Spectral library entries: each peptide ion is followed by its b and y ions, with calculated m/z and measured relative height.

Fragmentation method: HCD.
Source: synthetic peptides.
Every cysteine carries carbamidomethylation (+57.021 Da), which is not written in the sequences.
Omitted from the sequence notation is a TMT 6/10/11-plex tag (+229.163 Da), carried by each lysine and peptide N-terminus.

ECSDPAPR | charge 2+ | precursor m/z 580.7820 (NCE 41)
175.119 120 y1+
272.172 120 y2+
359.213 80 b1+
440.262 999 y4+
519.243 60 b2+
606.275 50 b3+
721.302 549 b4+
889.392 30 b6+

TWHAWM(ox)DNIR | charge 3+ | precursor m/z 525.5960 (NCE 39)
175.119 330 y1+
288.203 60 y2+
327.682 999 b3++
331.218 250 b1+
363.200 240 b4++
402.246 410 y3+
425.697 20 y6++
456.240 60 b5++
517.297 400 b2+
529.758 30 b6++
587.271 20 b7++
654.356 270 b3+
664.308 130 y5+
725.393 140 b4+
850.388 80 y6+
921.425 60 y7+

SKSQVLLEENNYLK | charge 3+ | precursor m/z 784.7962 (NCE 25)
376.276 599 y1+
445.279 100 b4++
489.360 699 y2+
494.813 400 b5++
551.355 899 b6++
607.897 999 b7++
652.423 400 y3+
672.419 999 b8++
736.940 999 b9++
766.466 400 y4+
793.961 599 b10++
850.983 799 b11++
880.509 500 y5+
932.514 799 b12++
989.057 500 b13++
1009.552 400 y6+
1138.594 400 y7+
1251.678 200 y8+
1364.762 100 y9+

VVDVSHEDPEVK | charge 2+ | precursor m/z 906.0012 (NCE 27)
329.239 100 b1+
376.276 200 y1+
428.307 90 b2+
475.344 90 y2+
543.334 270 b3+
642.402 150 b4+
701.440 999 y4+
729.434 100 b5+
741.885 50 y11++
816.466 70 y5+
866.493 60 b6+
945.509 50 y6+
995.536 70 b7+
1082.568 60 y7+
1110.563 559 b8+
1169.600 80 y8+
1268.668 90 y9+
1336.658 20 b10+
1383.695 30 y10+
1435.727 40 b11+
1482.764 20 y11+

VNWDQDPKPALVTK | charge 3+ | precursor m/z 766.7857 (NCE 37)
329.239 200 b1+
376.276 150 y1+
443.282 160 b2+
477.323 220 y2+
576.392 150 y3+
607.915 70 y7++
629.361 50 b3+
656.442 999 y8++
689.476 100 y4+
713.955 10 y9++
721.396 140 b8++
744.388 270 b4+
760.513 40 y5+
777.985 30 y10++
805.441 40 b10++
857.566 559 y6+
861.983 30 b11++
872.446 60 b5+
911.517 20 b12++
985.559 20 y13++
987.473 719 b6+
1311.876 30 y8+

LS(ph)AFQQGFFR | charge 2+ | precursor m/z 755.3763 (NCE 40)
175.119 999 y1+
322.187 170 y2+
343.254 909 b1+
469.256 90 y3+
510.253 80 b2+
526.277 290 y4+
581.290 50 b3+
654.336 230 y5+
728.358 140 b4+
782.394 190 y6+
856.417 70 b5+
929.463 260 y7+
984.475 30 b6+
1000.500 490 y8+
1041.497 30 b7+

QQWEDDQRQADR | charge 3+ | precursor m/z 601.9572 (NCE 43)
175.119 909 y1+
290.146 80 y2+
323.175 40 y5++
358.229 420 b1+
361.183 140 y3+
387.204 999 y6++
444.718 170 y7++
486.287 450 b2+
489.242 190 y4+
502.231 50 y8++
658.315 20 b8++
659.792 20 y10++
672.367 100 b3+
722.344 20 b9++
723.821 20 y11++
773.401 30 y6+
801.409 50 b4+
815.376 50 b11++
916.436 60 b5+
1031.463 90 b6+

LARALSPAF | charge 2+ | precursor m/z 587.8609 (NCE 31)
166.086 236 y1+
237.123 107 y2+
321.218 64 b4++
334.176 849 y3+
343.254 183 b1+
377.760 140 b5++
414.291 43 b2+
421.208 193 y4+
421.276 451 b6++
469.803 172 b7++
505.321 999 b8++
754.514 161 b5+
761.430 75 y7+
832.468 344 y8+
841.546 440 b6+
1009.636 193 b8+

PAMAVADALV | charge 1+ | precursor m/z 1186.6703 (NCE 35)
327.223 30 b1+
398.260 609 b2+
529.301 849 b3+
600.338 999 b4+
699.406 519 b5+
770.443 150 b6+
885.470 759 b7+
956.507 270 b8+
1069.591 50 b9+